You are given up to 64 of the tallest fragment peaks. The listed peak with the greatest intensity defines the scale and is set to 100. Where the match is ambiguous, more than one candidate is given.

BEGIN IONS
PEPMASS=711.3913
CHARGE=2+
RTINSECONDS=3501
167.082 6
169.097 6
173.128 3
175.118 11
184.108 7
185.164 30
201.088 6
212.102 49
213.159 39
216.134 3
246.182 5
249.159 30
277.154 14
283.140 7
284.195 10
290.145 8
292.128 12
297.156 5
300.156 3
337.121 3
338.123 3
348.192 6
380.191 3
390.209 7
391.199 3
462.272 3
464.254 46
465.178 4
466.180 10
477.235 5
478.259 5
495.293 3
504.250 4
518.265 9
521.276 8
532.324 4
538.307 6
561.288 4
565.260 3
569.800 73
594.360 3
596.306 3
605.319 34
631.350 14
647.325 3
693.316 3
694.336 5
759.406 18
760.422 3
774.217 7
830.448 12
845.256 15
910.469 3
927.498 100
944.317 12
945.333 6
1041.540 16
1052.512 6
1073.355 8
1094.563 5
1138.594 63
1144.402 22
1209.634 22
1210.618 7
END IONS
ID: VIAPNPAQLQSQR (99%)
Mods: none; Elemental formula: C61H104N20O19; Matched intensity: 71%; Bonds covered: 10 of 12; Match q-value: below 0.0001; Order not shown by the fragments: V1-I2, S11-Q12
Peak annotations: 927.50 [y8], 569.80 [y10^2+], 1138.59 [y10], 212.10 [int. PN], 464.25 [y8^2+], 213.16 [b2], 605.32 [y11^2+], 185.16 [a2], 1209.63 [y11], 759.41 [y6], 1041.54 [y9], 631.35 [y5], 830.45 [y7], 175.12 [y1], 284.20 [b3], 518.27 [y4], 521.28 [y9^2+], 184.11 [int. PN-28], 390.21 [y3], 283.14 [int. APN], 169.10 [int. AP], 478.26 [b5-17], 297.16 [int. PAQ], 561.29 [y10-17^2+], 910.47 [y8-17], 596.31 [y11-18^2+], 495.29 [b5], 380.19 [int. APNP]

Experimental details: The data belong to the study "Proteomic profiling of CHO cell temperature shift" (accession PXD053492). Sample species: Cricetulus griseus. Sample details: strain: CHO-K1 (monoclonal antibody producing); material: cells; medium: SFM-II; treatment: 37 °C (no shift). Proteins were digested with trypsin. Instrument: Orbitrap Eclipse, HCD.